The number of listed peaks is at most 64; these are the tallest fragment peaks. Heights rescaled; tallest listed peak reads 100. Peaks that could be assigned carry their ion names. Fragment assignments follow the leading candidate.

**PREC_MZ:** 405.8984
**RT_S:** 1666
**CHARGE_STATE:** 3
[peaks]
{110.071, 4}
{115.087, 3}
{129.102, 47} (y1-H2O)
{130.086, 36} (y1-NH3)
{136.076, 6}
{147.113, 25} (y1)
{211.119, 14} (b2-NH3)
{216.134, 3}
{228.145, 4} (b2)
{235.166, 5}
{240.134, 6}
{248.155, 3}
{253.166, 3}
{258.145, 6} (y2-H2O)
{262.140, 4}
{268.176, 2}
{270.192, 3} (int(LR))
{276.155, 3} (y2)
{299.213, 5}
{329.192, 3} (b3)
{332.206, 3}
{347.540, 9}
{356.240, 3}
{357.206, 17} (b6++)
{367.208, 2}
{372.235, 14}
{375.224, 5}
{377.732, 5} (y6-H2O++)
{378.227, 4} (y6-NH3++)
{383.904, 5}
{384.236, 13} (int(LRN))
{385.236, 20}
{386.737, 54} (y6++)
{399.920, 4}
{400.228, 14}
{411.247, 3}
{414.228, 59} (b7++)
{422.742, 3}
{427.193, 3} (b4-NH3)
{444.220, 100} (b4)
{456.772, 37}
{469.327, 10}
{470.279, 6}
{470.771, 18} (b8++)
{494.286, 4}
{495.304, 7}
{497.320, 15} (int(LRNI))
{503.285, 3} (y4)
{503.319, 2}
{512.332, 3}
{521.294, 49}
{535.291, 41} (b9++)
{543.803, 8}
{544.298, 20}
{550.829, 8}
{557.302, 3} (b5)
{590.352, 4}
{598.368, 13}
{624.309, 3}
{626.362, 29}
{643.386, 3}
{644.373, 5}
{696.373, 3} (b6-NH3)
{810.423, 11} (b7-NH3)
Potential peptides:
- ARTDLRNIEK - 99%
Elemental formula: C50H90N18O17
Calculated mass: 1214.6731 Da
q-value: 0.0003
Source protein: Osteoclast-stimulating factor 1 (OSTF1, Q92882)
Location: 164-173
Protein's organism: Homo sapiens
Measured neutral mass: 1214.673 Da
Likely interfering peptide: KRINLSKIDK [z=3] - 262.140 y2; 375.224 y3; 503.319 y4; 512.332 b4; 590.352 y5

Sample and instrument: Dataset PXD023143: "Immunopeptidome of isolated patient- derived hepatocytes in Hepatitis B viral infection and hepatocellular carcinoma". Species: Homo sapiens. Recorded for this sample: extract: HLA-I bound peptides (immunoprecipitation). The spectra come from peptides that were not subjected to protease digestion. Precursors were fragmented using HCD; instrument: Orbitrap Fusion Lumos.